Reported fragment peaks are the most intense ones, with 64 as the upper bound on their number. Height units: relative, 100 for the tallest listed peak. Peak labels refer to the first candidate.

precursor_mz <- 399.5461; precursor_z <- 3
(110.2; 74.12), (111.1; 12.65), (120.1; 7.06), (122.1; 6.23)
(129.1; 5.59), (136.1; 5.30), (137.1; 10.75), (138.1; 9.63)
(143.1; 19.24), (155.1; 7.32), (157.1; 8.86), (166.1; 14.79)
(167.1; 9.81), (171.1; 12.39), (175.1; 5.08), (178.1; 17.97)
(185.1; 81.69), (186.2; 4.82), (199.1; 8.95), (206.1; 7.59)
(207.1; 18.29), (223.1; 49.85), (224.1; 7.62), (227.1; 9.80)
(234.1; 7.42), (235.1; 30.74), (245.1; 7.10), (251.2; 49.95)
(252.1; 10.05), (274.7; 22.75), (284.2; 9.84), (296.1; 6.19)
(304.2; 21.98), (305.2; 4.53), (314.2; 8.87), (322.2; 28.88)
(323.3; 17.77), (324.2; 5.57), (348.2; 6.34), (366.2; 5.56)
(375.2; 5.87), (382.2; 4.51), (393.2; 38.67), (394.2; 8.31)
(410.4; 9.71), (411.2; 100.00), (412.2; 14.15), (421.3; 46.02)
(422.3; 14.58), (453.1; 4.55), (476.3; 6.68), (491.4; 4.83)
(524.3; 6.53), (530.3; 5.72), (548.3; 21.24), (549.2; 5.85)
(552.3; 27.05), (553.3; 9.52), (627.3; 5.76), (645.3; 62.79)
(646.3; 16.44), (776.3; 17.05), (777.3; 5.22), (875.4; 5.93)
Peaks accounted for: immonium H at 110.2; y1+ at 185.1; y3++ at 206.1; a2+ at 223.1; b2+ at 251.2; y4++ at 274.7; y2-H2O+ at 296.1; b3-H2O+ at 304.2; y2+ at 314.2; b3+ at 322.2; y3+ at 411.2; y3+ iso1 at 412.2; b4+ at 421.3; b4+ iso1 at 422.3; y4+ at 548.3; y4+ iso1 at 549.2; b5+ at 552.3; b5+ iso1 at 553.3; y5-H2O+ at 627.3; y5+ at 645.3; y5+ iso1 at 646.3; y6+ at 776.3; y6+ iso1 at 777.3; y7+ at 875.4
Proposed peptides:
#1 HLAVMPHPER[+10.0083]	99%
PTMs: a heavy SILAC label on R10
Theoretical neutral mass: 1195.6160 Da
Precursor error: +0.4 ppm
Intensity explained: 64%
Bonds covered: 8 of 9
Protein match: Phosphoribosylformylglycinamidine synthase (PFAS, O15067)
Taxon: Homo sapiens
Neutral mass: 1195.616 Da

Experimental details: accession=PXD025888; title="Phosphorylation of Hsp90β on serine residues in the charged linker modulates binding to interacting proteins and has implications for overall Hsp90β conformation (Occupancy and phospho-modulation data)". Material from Homo sapiens was analysed. Measurements were performed with Orbitrap Fusion as the instrument. MS2 resolution: low (0.5 m/z tolerance).